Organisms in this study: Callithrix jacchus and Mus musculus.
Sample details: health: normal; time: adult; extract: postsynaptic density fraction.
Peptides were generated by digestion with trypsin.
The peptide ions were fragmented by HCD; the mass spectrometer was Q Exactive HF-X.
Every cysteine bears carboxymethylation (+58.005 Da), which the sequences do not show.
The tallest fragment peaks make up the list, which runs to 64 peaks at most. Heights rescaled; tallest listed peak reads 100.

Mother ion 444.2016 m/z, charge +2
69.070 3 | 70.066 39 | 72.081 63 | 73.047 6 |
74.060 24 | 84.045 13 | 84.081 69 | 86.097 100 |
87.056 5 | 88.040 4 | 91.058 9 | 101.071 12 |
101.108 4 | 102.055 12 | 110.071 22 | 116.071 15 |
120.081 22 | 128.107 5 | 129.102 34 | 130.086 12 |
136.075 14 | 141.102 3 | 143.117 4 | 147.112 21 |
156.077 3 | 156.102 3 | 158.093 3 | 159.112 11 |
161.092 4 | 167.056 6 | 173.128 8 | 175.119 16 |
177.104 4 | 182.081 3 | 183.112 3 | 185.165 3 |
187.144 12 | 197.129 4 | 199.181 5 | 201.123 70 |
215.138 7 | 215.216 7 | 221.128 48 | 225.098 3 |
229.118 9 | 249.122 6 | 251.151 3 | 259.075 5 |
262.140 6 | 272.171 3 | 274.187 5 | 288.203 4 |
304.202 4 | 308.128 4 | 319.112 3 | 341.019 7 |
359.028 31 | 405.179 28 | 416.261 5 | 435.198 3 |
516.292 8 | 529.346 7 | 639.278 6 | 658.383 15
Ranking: {"TFSFPCK": "less likely, 30%"}
Interpreted peaks:
69.070 3 (?) | 70.066 39 (immonium P) | 72.081 63 (?) | 73.047 6 (?) |
74.060 24 (a(1)) | 84.045 13 (?) | 84.081 69 (immonium K-NH3) | 86.097 100 (?) |
87.056 5 (?) | 88.040 4 (?) | 91.058 9 (?) | 101.071 12 (?) |
101.108 4 (immonium K) | 102.055 12 (?) | 110.071 22 (?) | 116.071 15 (?) |
120.081 22 (immonium F) | 128.107 5 (?) | 129.102 34 (y(1)-H2O) | 130.086 12 (y(1)-NH3) |
136.075 14 (?) | 141.102 3 (?) | 143.117 4 (?) | 147.112 21 (y(1)) |
156.077 3 (?) | 156.102 3 (?) | 158.093 3 (?) | 159.112 11 (?) |
161.092 4 (?) | 167.056 6 (?) | 173.128 8 (?) | 175.119 16 (?) |
177.104 4 (?) | 182.081 3 (?) | 183.112 3 (?) | 185.165 3 (?) |
187.144 12 (?) | 197.129 4 (?) | 199.181 5 (?) | 201.123 70 (?) |
215.138 7 (?) | 215.216 7 (?) | 221.128 48 (a(2)) | 225.098 3 (?) |
229.118 9 (?) | 249.122 6 (b(2)) | 251.151 3 (?) | 259.075 5 (?) |
262.140 6 (?) | 272.171 3 (?) | 274.187 5 (?) | 288.203 4 (?) |
304.202 4 (?) | 308.128 4 (y(2)) | 319.112 3 (?) | 341.019 7 (?) |
359.028 31 (?) | 405.179 28 (y(3)) | 416.261 5 (?) | 435.198 3 (precursor-H2O 2+) |
516.292 8 (?) | 529.346 7 (?) | 639.278 6 (y(5)) | 658.383 15 (?)